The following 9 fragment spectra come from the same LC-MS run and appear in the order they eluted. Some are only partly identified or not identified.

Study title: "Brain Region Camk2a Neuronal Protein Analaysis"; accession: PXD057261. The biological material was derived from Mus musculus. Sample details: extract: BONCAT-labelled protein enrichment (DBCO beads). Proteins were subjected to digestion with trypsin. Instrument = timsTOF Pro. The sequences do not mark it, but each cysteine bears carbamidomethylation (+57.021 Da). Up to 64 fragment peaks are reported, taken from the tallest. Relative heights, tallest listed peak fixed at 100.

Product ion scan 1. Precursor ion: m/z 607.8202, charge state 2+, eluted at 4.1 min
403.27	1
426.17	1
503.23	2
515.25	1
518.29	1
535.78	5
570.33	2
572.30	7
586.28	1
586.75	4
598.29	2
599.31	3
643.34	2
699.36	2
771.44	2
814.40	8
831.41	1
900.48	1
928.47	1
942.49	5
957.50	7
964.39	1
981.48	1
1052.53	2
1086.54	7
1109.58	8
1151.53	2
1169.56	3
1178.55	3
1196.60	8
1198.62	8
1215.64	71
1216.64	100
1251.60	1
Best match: KEGEAKPGPSSK
Confidence: highly likely
Competing matches: none in contention
Peak identities: {"b(5)": 515.25, "y(6)": 572.30, "p-NH3²⁺": 599.31, "b(6)": 643.34, "y(8)": 771.44, "y(9)": 900.48, "y(10)": 957.50, "b(10)": 981.48, "y(11)": 1086.54}

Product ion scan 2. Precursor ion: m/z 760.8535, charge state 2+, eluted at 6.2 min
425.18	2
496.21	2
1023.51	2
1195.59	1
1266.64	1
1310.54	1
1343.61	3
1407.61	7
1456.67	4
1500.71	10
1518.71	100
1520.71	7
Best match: IPPEEM[Oxidation]KEM[Oxidation]EQK
Confidence: about even
Competing matches: none in contention
Peak identities: {"y(10)": 1310.54, "y(11)-CH4SO": 1343.61, "y(11)": 1407.61}
Probable co-eluting peptide: HDATASSSTTAAATAR, charge 2, m/z 759.86; its peaks: b(4) 425.18, b(5) 496.21, y(11) 1023.51, y(13) 1195.59

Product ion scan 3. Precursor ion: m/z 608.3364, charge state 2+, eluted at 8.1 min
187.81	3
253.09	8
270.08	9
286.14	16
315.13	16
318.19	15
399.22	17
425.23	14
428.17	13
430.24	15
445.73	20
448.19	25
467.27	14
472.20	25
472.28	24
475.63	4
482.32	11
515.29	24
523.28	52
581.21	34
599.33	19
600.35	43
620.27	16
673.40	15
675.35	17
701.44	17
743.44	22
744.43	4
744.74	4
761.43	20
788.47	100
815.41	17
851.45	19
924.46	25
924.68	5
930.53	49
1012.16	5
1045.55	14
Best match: LGDAASTKPSIR
Confidence: highly likely
Competing matches: none in contention
Peak identities: {"b(3)": 286.14, "int. GDAA": 315.13, "y(4)": 472.28, "y(10)²⁺": 523.28, "p-H2O²⁺": 599.33, "y(6)": 701.44, "y(7)": 788.47, "y(9)": 930.53, "y(10)": 1045.55}

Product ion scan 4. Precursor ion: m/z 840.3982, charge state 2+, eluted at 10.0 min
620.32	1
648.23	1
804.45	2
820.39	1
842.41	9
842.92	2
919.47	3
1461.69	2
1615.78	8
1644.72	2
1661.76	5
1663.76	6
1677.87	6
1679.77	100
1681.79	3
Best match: AM[Oxidation]ENGEIDLASEEKK
Confidence: highly likely
Competing matches: none in contention
Peak identities: {"y(5)": 620.32, "b(6)": 648.23, "y(7)": 804.45, "y(8)": 919.47, "y(13)": 1461.69, "p": 1679.77}

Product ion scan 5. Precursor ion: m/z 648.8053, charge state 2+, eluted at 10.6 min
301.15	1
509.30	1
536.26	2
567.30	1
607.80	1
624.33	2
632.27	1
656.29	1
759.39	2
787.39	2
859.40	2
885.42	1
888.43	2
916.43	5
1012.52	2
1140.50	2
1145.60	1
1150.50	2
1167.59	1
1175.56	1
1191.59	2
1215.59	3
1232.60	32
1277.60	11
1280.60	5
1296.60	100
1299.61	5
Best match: RPPWSYEM[Oxidation]SK
Confidence: highly likely
Competing matches: none in contention
Peak identities: {"b(5)": 624.33, "a(6)": 759.39, "b(6)": 787.39, "b(7)": 916.43, "y(9)": 1140.50, "b(9)": 1150.50, "p": 1296.60}

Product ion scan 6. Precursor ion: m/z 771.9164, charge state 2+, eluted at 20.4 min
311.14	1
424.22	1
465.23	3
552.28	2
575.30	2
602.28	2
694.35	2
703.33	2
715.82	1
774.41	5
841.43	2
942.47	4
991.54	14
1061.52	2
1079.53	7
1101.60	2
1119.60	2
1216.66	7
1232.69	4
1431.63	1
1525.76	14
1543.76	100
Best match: YFLQPEVLDKYK
Confidence: highly likely
Competing matches: none in contention
Peak identities: {"b(2)": 311.14, "b(3)": 424.22, "b(4)": 552.28, "y(8)": 991.54, "y(9)-H2O": 1101.60, "y(9)": 1119.60, "y(10)": 1232.69}

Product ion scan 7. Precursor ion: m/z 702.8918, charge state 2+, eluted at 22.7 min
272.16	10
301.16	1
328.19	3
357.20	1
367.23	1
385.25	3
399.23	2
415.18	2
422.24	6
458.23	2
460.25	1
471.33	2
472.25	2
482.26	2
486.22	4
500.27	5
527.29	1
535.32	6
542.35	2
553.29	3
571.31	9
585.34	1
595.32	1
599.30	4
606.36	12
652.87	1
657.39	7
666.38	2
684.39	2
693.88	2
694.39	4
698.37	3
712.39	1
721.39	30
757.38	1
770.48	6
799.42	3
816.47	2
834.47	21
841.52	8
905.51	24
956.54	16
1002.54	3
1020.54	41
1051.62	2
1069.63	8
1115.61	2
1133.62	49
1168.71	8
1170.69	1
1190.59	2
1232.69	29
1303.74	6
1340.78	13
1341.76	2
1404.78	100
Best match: TAVLDAIDALM[Oxidation]KK
Confidence: almost certain
Competing matches: none in contention
Peak identities: {"b(3)": 272.16, "int. VLD": 328.19, "b(4)-H2O": 367.23, "b(4)": 385.25, "int. AVLD": 399.23, "int. DAID": 415.18, "y(3)": 422.24, "b(5)-H2O": 482.26, "b(5)": 500.27, "b(6)-H2O": 553.29, "b(6)": 571.31, "y(5)": 606.36, "y(6)-CH4SO": 657.39, "b(7)-H2O": 666.38, "b(7)": 684.39, "p-H2O²⁺": 693.88, "y(6)": 721.39, "y(7)-CH4SO": 770.48, "b(8)": 799.42, "y(7)-H2O": 816.47, "y(7)": 834.47, "y(8)-CH4SO": 841.52, "y(8)": 905.51, "y(9)-CH4SO": 956.54, "y(9)": 1020.54, "y(10)-CH4SO": 1069.63, "y(10)-H2O": 1115.61, "y(10)": 1133.62, "y(11)": 1232.69, "p": 1404.78}

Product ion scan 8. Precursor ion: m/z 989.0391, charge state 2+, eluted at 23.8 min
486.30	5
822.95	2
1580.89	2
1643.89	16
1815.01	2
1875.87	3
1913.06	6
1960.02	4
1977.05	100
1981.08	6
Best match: YGLPVNFQAM[Oxidation]LLQPNKK
Confidence: about even
Competing matches: none in contention
Peak identities: {"y(4)": 486.30, "y(14)": 1643.89, "p": 1977.05}

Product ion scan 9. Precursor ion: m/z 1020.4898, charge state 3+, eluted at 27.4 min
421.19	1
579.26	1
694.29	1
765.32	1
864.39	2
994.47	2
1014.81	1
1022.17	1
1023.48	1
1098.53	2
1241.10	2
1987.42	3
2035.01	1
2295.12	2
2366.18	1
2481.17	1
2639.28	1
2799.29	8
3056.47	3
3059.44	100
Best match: LFCSADAVCFDVDSTVIREEGIDELAK
Confidence: about even
Competing matches: none in contention
Peak identities: {"b(3)": 421.19, "b(5)": 579.26, "b(6)": 694.29, "b(7)": 765.32, "b(8)": 864.39, "p-NH3³⁺": 1014.81, "y(19)²⁺": 1098.53, "y(22)²⁺": 1241.10, "y(20)": 2295.12, "y(21)": 2366.18, "y(22)": 2481.17, "y(24)": 2639.28, "y(25)": 2799.29, "p": 3059.44}